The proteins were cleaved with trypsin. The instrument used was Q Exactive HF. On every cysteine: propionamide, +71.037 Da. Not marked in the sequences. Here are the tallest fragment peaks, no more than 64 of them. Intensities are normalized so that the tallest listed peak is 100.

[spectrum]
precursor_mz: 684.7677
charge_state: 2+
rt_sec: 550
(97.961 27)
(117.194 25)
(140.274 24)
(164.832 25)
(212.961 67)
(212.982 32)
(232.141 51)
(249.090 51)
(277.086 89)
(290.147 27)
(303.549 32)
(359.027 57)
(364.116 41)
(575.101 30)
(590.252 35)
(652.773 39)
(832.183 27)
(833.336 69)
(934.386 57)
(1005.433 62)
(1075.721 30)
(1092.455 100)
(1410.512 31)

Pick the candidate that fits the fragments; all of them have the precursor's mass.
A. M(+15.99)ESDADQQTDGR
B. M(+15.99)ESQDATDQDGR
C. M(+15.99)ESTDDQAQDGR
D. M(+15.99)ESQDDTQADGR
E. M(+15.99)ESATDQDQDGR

Select E (M(+15.99)ESATDQDQDGR). Matched ions (b and y): 5 for A, 6 for B, 5 for C, 5 for D and 8 for E.

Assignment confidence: confident
Fragment assignments: 232.141 is y2, 590.252 is y5, 833.336 is y7, 934.386 is y8, 1005.433 is y9, 1092.455 is y10, 277.086 is b2, 364.116 is b3, 249.090 is a2, 652.773 is precursor-CH4SO++